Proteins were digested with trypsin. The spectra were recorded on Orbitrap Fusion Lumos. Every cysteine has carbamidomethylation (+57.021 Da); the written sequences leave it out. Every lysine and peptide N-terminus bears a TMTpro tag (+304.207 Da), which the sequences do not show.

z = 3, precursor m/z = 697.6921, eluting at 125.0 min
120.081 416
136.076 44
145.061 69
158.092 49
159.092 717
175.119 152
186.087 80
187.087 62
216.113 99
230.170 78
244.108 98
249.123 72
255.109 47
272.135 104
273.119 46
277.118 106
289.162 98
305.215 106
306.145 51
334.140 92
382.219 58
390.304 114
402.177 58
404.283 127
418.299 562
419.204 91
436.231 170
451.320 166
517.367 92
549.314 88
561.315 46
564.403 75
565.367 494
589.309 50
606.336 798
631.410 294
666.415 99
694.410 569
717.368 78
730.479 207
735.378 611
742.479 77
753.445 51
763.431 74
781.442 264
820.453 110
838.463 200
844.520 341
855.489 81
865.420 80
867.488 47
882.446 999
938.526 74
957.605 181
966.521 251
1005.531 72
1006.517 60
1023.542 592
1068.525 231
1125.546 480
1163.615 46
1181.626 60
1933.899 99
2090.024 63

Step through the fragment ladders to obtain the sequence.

Precursor at m/z 697.6921 and 3+, hence neutral mass 2090.054 Da.

y ions read from the C-terminal end; the starting point is water plus a proton (19.018):
y1 175.119: +156.101 = R
y2 289.162: +114.043 = N
y3 436.231: +147.069 = F
y4 549.314: +113.083 = L/I
y5 606.336: +57.022 = G
y6 735.378: +129.042 = E
y7 882.446: +147.068 = F
y8 1068.525: +186.079 = W
y9 1125.546: +57.021 = G
What is left from the last y ion to MH+: 965.52 = an open gap

For the b series, read from the N-terminus and start from a proton (1.007):
b1 418.299: +417.292 = L/I with the terminal +304.21
b2 565.367: +147.068 = F
b3 694.410: +129.043 = E
b4 781.442: +87.032 = S
b5 838.463: +57.021 = G
b6 966.521: +128.058 = Q
b7 1023.542: +57.021 = G

The match is LFESGQGWFEGLFNR (calculated mass 2090.055 Da). The mass differences alone cannot distinguish L from I.

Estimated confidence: confident
Interpreted peaks:
  175.119 y1
  289.162 y2
  436.231 y3
  549.314 y4
  606.336 y5
  735.378 y6
  882.446 y7
  1068.525 y8
  1125.546 y9
  418.299 b1
  565.367 b2
  694.410 b3
  781.442 b4
  838.463 b5
  966.521 b6
  1023.542 b7
  158.092 y1-NH3
  272.135 y2-NH3
  419.204 y3-NH3
  589.309 y5-NH3
  717.368 y6-H2O
  865.420 y7-NH3
  763.431 b4-H2O
  820.453 b5-H2O
  1005.531 b7-H2O
  1006.517 b7-NH3
  390.304 a1
  666.415 a3
  753.445 a4
  938.526 a6
  145.061 internal SG
  186.087 internal GQ
  216.113 internal GW-CO
  244.108 internal GW
  249.123 internal FE-CO
  255.109 internal SGQ-H2O
  273.119 internal SGQ
  277.118 internal FE
  334.140 internal FEG
  120.081 immonium F
  159.092 immonium W
  305.215 tag ion